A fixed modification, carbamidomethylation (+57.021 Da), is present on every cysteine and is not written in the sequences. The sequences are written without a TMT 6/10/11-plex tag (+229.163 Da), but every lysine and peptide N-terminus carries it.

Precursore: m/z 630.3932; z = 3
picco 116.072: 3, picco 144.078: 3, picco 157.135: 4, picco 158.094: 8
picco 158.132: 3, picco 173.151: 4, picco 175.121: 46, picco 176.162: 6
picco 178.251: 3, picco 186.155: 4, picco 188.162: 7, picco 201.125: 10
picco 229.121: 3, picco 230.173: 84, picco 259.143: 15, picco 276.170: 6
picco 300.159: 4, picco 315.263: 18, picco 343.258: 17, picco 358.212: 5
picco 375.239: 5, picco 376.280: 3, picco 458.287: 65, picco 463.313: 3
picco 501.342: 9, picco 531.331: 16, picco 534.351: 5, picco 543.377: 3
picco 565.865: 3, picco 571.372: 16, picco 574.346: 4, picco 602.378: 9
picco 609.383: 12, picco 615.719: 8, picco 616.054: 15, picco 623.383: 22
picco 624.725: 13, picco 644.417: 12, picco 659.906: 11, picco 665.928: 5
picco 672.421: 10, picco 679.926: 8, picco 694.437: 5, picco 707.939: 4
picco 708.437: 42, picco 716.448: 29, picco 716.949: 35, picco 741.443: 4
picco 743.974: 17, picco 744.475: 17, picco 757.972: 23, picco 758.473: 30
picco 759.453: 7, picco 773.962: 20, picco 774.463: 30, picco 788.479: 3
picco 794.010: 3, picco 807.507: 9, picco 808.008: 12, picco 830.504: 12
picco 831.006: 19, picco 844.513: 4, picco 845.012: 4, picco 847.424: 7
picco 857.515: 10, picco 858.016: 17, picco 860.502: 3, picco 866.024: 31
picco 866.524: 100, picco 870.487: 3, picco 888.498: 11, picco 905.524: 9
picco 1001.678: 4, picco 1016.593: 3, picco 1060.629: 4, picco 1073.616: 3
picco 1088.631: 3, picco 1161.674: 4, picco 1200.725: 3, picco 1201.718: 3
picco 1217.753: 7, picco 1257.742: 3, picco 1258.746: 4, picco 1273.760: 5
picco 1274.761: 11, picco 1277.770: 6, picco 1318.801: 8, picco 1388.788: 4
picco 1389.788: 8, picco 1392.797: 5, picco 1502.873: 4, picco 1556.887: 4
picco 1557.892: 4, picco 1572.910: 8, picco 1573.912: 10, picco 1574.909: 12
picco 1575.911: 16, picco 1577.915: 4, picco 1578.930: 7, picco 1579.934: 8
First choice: IDITSEKLGVVTR
Confidence: 99%
Lower-ranked matches: none in contention
PTMs: only the fixed ones; Calculated monoisotopic mass: 1888.1399 Da; Error: +9.4 ppm; Bonds covered: 12 of 12; Protein match: Putative cell wall binding repeat 2-containing protein (Dhaf_4483, B8FWI6); Protein positions: 400-412; Taxon: Desulfitobacterium hafniense; Residues the ladder does not order: none
Assigned peaks: {"y1-NH3": 158.094, "y1": 175.121, "VT internal": 201.125, "DI internal": 229.121, "tag ion": 230.173, "y2-NH3": 259.143, "y2": 276.170, "a1": 315.263, "b1": 343.258, "y3-NH3": 358.212, "y3": 375.239, "b2": 458.287, "y7++": 501.342, "y5": 531.331, "a3": 543.377, "y8++": 565.865, "b3": 571.372, "SEK internal": 574.346, "y9++": 609.383, "b7++": 623.383, "precursor-NH3+++": 624.725, "y6": 644.417, "y10++": 659.906, "b4": 672.421, "b8++": 679.926, "y11-NH3++": 707.939, "b9++": 708.437, "y11++": 716.448, "y11++ isotope": 716.949, "b5-H2O": 741.443, "b10++": 757.972, "b10++ isotope": 758.473, "b5": 759.453, "y12++": 773.962, "y12++ isotope": 774.463, "b11++": 807.507, "b11++ isotope": 808.008, "a6": 860.502, "b6-H2O": 870.487, "b6": 888.498, "y7": 1001.678, "y9-NH3": 1200.725, "y9-NH3 isotope": 1201.718, "y9": 1217.753, "y10": 1318.801}

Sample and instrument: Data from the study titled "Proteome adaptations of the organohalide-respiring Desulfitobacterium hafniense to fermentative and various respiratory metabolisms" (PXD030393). Sample species: Desulfitobacterium hafniense DCB-2. Desulfitobacterium hafniense strain DCB-2 was grown in six conditions (pyruvate fermentation and five respiratory combinations of electron donors: pyruvate, lactate, H2; and acceptors: fumarate, the organohalide 3-chloro-4-hydroxyphenylacetate) to identify proteins linked to each energy metabolism. Triplicate cultures (18 samples) were split over two TMT10plex sets with a pooled bridge channel, each set fractionated into 12 OFF-Gel fractions. Sample conditions: strain: DCB-2; material: cells; extract: OFF-Gel peptide fraction; fraction: 07. The proteins were cleaved with trypsin. Mass spectrometer Orbitrap Fusion Lumos, fragmentation HCD.